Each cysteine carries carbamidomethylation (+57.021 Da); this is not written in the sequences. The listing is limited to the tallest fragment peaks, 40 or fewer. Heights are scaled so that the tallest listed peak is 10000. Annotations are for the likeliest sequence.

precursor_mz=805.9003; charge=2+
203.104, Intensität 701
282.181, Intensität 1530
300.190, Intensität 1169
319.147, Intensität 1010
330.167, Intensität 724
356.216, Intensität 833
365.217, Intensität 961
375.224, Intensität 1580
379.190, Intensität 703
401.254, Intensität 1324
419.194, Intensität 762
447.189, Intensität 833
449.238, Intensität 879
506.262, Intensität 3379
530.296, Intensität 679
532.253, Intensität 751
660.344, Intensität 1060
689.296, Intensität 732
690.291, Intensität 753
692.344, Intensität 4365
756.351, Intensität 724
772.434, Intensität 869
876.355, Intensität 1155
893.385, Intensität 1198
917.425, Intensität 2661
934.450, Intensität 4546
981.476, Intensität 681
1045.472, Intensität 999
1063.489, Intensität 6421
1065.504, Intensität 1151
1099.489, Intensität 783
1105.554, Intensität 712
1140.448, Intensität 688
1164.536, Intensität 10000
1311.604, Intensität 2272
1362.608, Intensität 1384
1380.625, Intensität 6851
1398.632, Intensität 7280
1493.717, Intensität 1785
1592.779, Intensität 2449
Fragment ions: 375.22 y3, 506.26 y4, 692.34 y5, 934.45 y7, 1063.49 y8, 532.25 y8^2, 1164.54 y9, 1311.60 y10, 1398.63 y11, 756.35 y12^2, 300.19 b3, 917.43 y7-17, 1045.47 y8-18, 1380.63 y11-18, 1493.72 y12-18, 282.18 b3-18, 530.30 b5-18, 449.24 int LSFT
Ranking:
1. VLSFTEQNWMDLK - confident, 99%
Modifications: none
Mass error: +3.1 ppm
Intensity explained: 73%
Protein's organism: Mus musculus
Measured neutral mass: 1609.786 Da

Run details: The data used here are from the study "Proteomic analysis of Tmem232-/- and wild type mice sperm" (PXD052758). In terms of species, the sample is from Mus musculus. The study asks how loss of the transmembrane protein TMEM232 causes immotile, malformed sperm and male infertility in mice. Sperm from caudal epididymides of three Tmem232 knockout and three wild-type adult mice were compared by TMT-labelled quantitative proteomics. Proteolysis was carried out with trypsin. The instrument was timsTOF Pro. Fragment peaks have been charge-reduced to 1+ wherever their charge could be determined.